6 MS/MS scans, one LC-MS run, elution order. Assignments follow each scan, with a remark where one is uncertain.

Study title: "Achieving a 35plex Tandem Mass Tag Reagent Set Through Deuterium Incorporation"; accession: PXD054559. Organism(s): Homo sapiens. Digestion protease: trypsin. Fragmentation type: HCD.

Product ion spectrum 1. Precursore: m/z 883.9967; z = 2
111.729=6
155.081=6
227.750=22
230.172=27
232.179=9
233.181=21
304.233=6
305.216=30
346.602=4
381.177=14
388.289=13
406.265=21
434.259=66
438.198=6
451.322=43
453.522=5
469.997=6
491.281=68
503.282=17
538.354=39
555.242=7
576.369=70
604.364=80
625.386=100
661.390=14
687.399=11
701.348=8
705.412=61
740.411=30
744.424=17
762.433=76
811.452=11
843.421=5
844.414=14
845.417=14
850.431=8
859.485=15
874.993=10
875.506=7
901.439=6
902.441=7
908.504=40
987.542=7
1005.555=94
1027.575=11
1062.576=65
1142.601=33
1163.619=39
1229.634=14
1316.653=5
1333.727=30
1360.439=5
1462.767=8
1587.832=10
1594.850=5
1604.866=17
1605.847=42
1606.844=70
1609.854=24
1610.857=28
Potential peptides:
1. [+304.2071]-EGITGPPADSSK[+304.2071] | very high
PTMs: a TMTpro tag on the N-terminus and a TMTpro tag on K12 | Bonds covered: 11 of 11 | Protein match: Calpastatin (CAST, P20810) | Position in protein: 213-224 | Order taken from the database: none
Ions assigned:
111.729=6 unassigned
155.081=6 int GP
227.750=22 unassigned
230.172=27 unassigned
232.179=9 unassigned
233.181=21 unassigned
304.233=6 unassigned
305.216=30 intact tag
346.602=4 unassigned
381.177=14 int PPAD
388.289=13 unassigned
406.265=21 a1
434.259=66 b1
438.198=6 unassigned
451.322=43 y1
453.522=5 unassigned
469.997=6 unassigned
491.281=68 b2
503.282=17 y7 2+
538.354=39 y2
555.242=7 int PPADSS
576.369=70 a3
604.364=80 b3
625.386=100 y3
661.390=14 unassigned
687.399=11 b4-H2O
701.348=8 unassigned
705.412=61 b4
740.411=30 y4
744.424=17 b5-H2O
762.433=76 b5
811.452=11 y5
843.421=5 unassigned
844.414=14 unassigned
845.417=14 unassigned
850.431=8 unassigned
859.485=15 b6
874.993=10 p-H2O 2+
875.506=7 unassigned
901.439=6 unassigned
902.441=7 unassigned
908.504=40 y6
987.542=7 y7-H2O
1005.555=94 y7
1027.575=11 b8
1062.576=65 y8
1142.601=33 b9
1163.619=39 y9
1229.634=14 b10
1316.653=5 b11
1333.727=30 y11
1360.439=5 unassigned
1462.767=8 unassigned
1587.832=10 unassigned
1594.850=5 unassigned
1604.866=17 unassigned
1605.847=42 unassigned
1606.844=70 unassigned
1609.854=24 unassigned
1610.857=28 unassigned

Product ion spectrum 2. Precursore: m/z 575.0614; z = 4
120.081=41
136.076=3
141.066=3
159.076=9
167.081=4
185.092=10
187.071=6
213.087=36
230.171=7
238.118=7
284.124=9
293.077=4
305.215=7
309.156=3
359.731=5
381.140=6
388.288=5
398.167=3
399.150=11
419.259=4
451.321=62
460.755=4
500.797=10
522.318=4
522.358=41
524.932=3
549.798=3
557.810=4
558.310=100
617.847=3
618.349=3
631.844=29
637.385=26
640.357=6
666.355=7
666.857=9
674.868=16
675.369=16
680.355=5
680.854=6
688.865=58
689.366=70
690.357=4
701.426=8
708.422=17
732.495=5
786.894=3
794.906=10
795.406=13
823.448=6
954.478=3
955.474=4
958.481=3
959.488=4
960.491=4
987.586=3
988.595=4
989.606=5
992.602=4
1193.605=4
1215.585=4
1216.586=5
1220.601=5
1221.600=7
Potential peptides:
1. [+304.2071]-GTVRPANDFNPDADAK[+304.2071] selected as M+1 | very high
PTMs: a TMTpro tag on the N-terminus and a TMTpro tag on K16 | Bonds covered: 10 of 15 | Protein match: Annexin A6 (ANXA6, P08133) | Position in protein: 355-370 | Order taken from the database: G1-R4, P5-N7
Ions assigned:
120.081=41 imm F
136.076=3 unassigned
141.066=3 unassigned
159.076=9 int DA-CO
167.081=4 unassigned
185.092=10 int PD-CO
187.071=6 int DA
213.087=36 int PD
230.171=7 unassigned
238.118=7 unassigned
284.124=9 int PDA
293.077=4 unassigned
305.215=7 intact tag
309.156=3 unassigned
359.731=5 b4 2+
381.140=6 unassigned
388.288=5 unassigned
398.167=3 int PAND
399.150=11 int PDAD
419.259=4 unassigned
451.321=62 y1
460.755=4 y6 2+
500.797=10 b7 2+
522.318=4 unassigned
522.358=41 y2
524.932=3 unassigned
549.798=3 b8-NH3 2+
557.810=4 unassigned
558.310=100 b8 2+
617.847=3 unassigned
618.349=3 unassigned
631.844=29 b9 2+
637.385=26 y3
640.357=6 unassigned
666.355=7 unassigned
666.857=9 unassigned
674.868=16 unassigned
675.369=16 unassigned
680.355=5 b10-NH3 2+
680.854=6 b10-NH3 2+ iso1
688.865=58 b10 2+
689.366=70 b10 2+ iso1
690.357=4 unassigned
701.426=8 b4-NH3
708.422=17 y4
732.495=5 unassigned
786.894=3 unassigned
794.906=10 b12 2+
795.406=13 b12 2+ iso1
823.448=6 y5
954.478=3 unassigned
955.474=4 unassigned
958.481=3 unassigned
959.488=4 y15-NH3 2+
960.491=4 unassigned
987.586=3 unassigned
988.595=4 unassigned
989.606=5 unassigned
992.602=4 unassigned
1193.605=4 unassigned
1215.585=4 unassigned
1216.586=5 unassigned
1220.601=5 unassigned
1221.600=7 unassigned

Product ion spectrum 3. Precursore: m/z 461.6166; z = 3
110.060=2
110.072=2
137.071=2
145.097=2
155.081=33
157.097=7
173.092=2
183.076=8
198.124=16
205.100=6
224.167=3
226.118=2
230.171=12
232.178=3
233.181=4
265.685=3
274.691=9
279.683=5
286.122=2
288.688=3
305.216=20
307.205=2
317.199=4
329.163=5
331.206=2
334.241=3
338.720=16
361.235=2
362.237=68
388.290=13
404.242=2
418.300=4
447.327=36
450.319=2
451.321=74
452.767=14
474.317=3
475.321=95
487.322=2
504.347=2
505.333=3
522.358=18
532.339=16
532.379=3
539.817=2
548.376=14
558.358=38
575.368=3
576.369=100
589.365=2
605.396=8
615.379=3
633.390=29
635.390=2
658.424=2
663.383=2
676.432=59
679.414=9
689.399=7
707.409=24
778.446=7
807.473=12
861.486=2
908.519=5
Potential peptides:
1. [+304.2071]-GITMAT[-18.0106]AK[+304.2071] | high
PTMs: a TMTpro tag on the N-terminus, dehydration on T6 and a TMTpro tag on K8 | Bonds covered: 7 of 7 | Order taken from the database: none
Ions assigned:
110.060=2 unassigned
110.072=2 unassigned
137.071=2 int AT[-18.0106]-H2O
145.097=2 unassigned
155.081=33 int AT[-18.0106]
157.097=7 unassigned
173.092=2 unassigned
183.076=8 unassigned
198.124=16 unassigned
205.100=6 unassigned
224.167=3 unassigned
226.118=2 int AT[-18.0106]A
230.171=12 unassigned
232.178=3 unassigned
233.181=4 unassigned
265.685=3 unassigned
274.691=9 unassigned
279.683=5 unassigned
286.122=2 int MAT[-18.0106]
288.688=3 unassigned
305.216=20 intact tag
307.205=2 unassigned
317.199=4 unassigned
329.163=5 unassigned
331.206=2 unassigned
334.241=3 a1
338.720=16 y4 2+
361.235=2 unassigned
362.237=68 b1
388.290=13 unassigned
404.242=2 y5 2+
418.300=4 unassigned
447.327=36 a2
450.319=2 unassigned
451.321=74 y1
452.767=14 unassigned
474.317=3 unassigned
475.321=95 b2
487.322=2 unassigned
504.347=2 y2-H2O
505.333=3 y2-NH3
522.358=18 y2
532.339=16 unassigned
532.379=3 unassigned
539.817=2 unassigned
548.376=14 a3
558.358=38 b3-H2O
575.368=3 unassigned
576.369=100 b3
589.365=2 unassigned
605.396=8 y3
615.379=3 unassigned
633.390=29 unassigned
635.390=2 unassigned
658.424=2 y4-H2O
663.383=2 unassigned
676.432=59 y4
679.414=9 a4
689.399=7 b4-H2O
707.409=24 b4
778.446=7 b5
807.473=12 y5
861.486=2 b6
908.519=5 y6

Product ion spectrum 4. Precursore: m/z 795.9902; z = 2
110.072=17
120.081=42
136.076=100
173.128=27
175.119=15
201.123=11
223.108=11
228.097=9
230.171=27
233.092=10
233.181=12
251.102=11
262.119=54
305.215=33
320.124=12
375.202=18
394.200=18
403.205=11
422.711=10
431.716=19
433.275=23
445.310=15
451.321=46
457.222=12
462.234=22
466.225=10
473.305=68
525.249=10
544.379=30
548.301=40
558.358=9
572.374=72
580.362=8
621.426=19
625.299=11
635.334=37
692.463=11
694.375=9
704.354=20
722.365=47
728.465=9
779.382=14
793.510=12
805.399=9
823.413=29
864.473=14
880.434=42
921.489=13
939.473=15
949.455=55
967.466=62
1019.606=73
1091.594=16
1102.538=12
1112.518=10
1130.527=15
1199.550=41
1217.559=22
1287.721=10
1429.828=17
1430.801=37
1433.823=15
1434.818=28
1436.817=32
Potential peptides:
1. [+304.2071]-PAVPETAGIK[+304.2071] | very high
PTMs: a TMTpro tag on the N-terminus and a TMTpro tag on K10 | Bonds covered: 6 of 9 | Protein match: DNA methyltransferase 1-associated protein 1 (DMAP1, Q9NPF5) | Position in protein: 302-311 | Order taken from the database: P1-A2, P4-E5, G8-I9
Ions assigned:
110.072=17 unassigned
120.081=42 unassigned
136.076=100 unassigned
173.128=27 unassigned
175.119=15 unassigned
201.123=11 unassigned
223.108=11 unassigned
228.097=9 unassigned
230.171=27 unassigned
233.092=10 unassigned
233.181=12 unassigned
251.102=11 unassigned
262.119=54 unassigned
305.215=33 intact tag
320.124=12 unassigned
375.202=18 unassigned
394.200=18 unassigned
403.205=11 unassigned
422.711=10 unassigned
431.716=19 unassigned
433.275=23 unassigned
445.310=15 a2
451.321=46 y1
457.222=12 unassigned
462.234=22 unassigned
466.225=10 unassigned
473.305=68 b2
525.249=10 unassigned
544.379=30 a3
548.301=40 unassigned
558.358=9 unassigned
572.374=72 b3
580.362=8 unassigned
621.426=19 y3
625.299=11 unassigned
635.334=37 unassigned
692.463=11 y4
694.375=9 unassigned
704.354=20 unassigned
722.365=47 unassigned
728.465=9 unassigned
779.382=14 unassigned
793.510=12 y5
805.399=9 unassigned
823.413=29 unassigned
864.473=14 unassigned
880.434=42 unassigned
921.489=13 unassigned
939.473=15 unassigned
949.455=55 unassigned
967.466=62 unassigned
1019.606=73 y7
1091.594=16 unassigned
1102.538=12 unassigned
1112.518=10 unassigned
1130.527=15 unassigned
1199.550=41 unassigned
1217.559=22 unassigned
1287.721=10 unassigned
1429.828=17 unassigned
1430.801=37 unassigned
1433.823=15 unassigned
1434.818=28 unassigned
1436.817=32 unassigned

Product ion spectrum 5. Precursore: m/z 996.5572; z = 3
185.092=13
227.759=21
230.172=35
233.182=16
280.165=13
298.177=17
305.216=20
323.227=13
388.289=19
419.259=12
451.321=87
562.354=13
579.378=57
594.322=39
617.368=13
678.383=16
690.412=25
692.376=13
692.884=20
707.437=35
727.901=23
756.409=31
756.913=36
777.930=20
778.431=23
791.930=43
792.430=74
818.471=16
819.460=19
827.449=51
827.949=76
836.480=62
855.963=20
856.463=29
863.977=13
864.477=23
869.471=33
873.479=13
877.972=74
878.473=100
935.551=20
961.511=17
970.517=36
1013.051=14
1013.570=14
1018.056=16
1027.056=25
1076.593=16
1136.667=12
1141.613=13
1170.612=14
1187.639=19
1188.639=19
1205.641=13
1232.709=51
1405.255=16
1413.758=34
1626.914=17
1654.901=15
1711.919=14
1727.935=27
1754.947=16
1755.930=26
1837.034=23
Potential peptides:
1. [+304.2071]-NSVERPAEPVAGAATPSLVEQQK[+304.2071] selected as M+1 | very high
PTMs: a TMTpro tag on the N-terminus and a TMTpro tag on K23 | Bonds covered: 13 of 22 | Protein match: Death-inducer obliterator 1 (DIDO1, Q9BTC0) | Position in protein: 1455-1477 | Order taken from the database: S2-E8, P9-V10, P16-L18
Ions assigned:
185.092=13 int PS
227.759=21 unassigned
230.172=35 unassigned
233.182=16 unassigned
280.165=13 int PSL-H2O
298.177=17 int PSL
305.216=20 intact tag
323.227=13 unassigned
388.289=19 unassigned
419.259=12 b1
451.321=87 y1
562.354=13 y2-NH3
579.378=57 y2
594.322=39 b8 2+
617.368=13 unassigned
678.383=16 unassigned
690.412=25 y3-NH3
692.376=13 b10 2+
692.884=20 unassigned
707.437=35 y3
727.901=23 b11 2+
756.409=31 b12 2+
756.913=36 b12 2+ iso1
777.930=20 unassigned
778.431=23 unassigned
791.930=43 b13 2+
792.430=74 b13 2+ iso1
818.471=16 y4-H2O
819.460=19 y4-NH3
827.449=51 b14 2+
827.949=76 b14 2+ iso1
836.480=62 y4
855.963=20 unassigned
856.463=29 unassigned
863.977=13 unassigned
864.477=23 unassigned
869.471=33 unassigned
873.479=13 b5-NH3
877.972=74 b15 2+
878.473=100 b15 2+ iso1
935.551=20 y5
961.511=17 b17-NH3 2+
970.517=36 unassigned
1013.051=14 unassigned
1013.570=14 unassigned
1018.056=16 unassigned
1027.056=25 unassigned
1076.593=16 unassigned
1136.667=12 unassigned
1141.613=13 unassigned
1170.612=14 b8-NH3
1187.639=19 b8
1188.639=19 b8 iso1
1205.641=13 unassigned
1232.709=51 y8
1405.255=16 unassigned
1413.758=34 unassigned
1626.914=17 unassigned
1654.901=15 unassigned
1711.919=14 unassigned
1727.935=27 unassigned
1754.947=16 b15
1755.930=26 unassigned
1837.034=23 unassigned

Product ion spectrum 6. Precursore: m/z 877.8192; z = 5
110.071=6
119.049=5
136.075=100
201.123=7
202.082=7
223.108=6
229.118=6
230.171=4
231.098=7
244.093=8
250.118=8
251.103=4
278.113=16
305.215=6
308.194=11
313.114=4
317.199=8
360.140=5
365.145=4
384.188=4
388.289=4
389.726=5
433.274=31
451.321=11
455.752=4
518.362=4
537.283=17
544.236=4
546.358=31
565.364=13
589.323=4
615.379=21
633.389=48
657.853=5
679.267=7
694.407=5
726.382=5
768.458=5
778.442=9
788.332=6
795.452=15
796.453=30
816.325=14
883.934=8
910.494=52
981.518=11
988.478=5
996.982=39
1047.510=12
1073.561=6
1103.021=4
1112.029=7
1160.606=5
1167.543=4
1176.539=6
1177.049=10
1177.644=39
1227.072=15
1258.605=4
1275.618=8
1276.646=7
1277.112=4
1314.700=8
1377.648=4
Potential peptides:
1. [+304.2071]-QISYNYSDLDQSNVTEETPEGEEHHPVADTENK[+304.2071] selected as M+1 | moderate
2. [+304.2071]-QISYNYSDLDQSN[+0.9840]VTEETPEGEEHHPVADTENK[+304.2071] | very low
A deamidated peptide is hard to tell from a heavier isotope of the unmodified one.
Protein match: SERPINE1 mRNA-binding protein 1 (SERBP1, Q8NC51) | Position in protein: 241-273
Ions assigned, assuming the first:
110.071=6 imm H
119.049=5 unassigned
136.075=100 imm Y
201.123=7 int IS
202.082=7 int SN
223.108=6 int SY-CO
229.118=6 int DL
230.171=4 unassigned
231.098=7 int TE
244.093=8 int DQ
250.118=8 int YN-CO
251.103=4 int SY
278.113=16 int YN
305.215=6 intact tag
308.194=11 unassigned
313.114=4 unassigned
317.199=8 unassigned
360.140=5 int TEE
365.145=4 int SYN
384.188=4 unassigned
388.289=4 unassigned
389.726=5 unassigned
433.274=31 b1
451.321=11 y1
455.752=4 unassigned
518.362=4 a2
537.283=17 unassigned
544.236=4 unassigned
546.358=31 b2
565.364=13 y2
589.323=4 y8 2+
615.379=21 b3-H2O
633.389=48 b3
657.853=5 y9 2+
679.267=7 int PEGEEH
694.407=5 y3
726.382=5 y10 2+
768.458=5 a4
778.442=9 b4-H2O
788.332=6 unassigned
795.452=15 y4
796.453=30 b4
816.325=14 unassigned
883.934=8 y13 2+
910.494=52 b5
981.518=11 y6
988.478=5 y15-NH3 2+
996.982=39 y15 2+
1047.510=12 y16 2+
1073.561=6 b6
1103.021=4 y17-H2O 2+
1112.029=7 y17 2+
1160.606=5 unassigned
1167.543=4 y18-H2O 2+
1176.539=6 unassigned
1177.049=10 unassigned
1177.644=39 y8
1227.072=15 y19 2+
1258.605=4 unassigned
1275.618=8 b8
1276.646=7 unassigned
1277.112=4 unassigned
1314.700=8 y9
1377.648=4 unassigned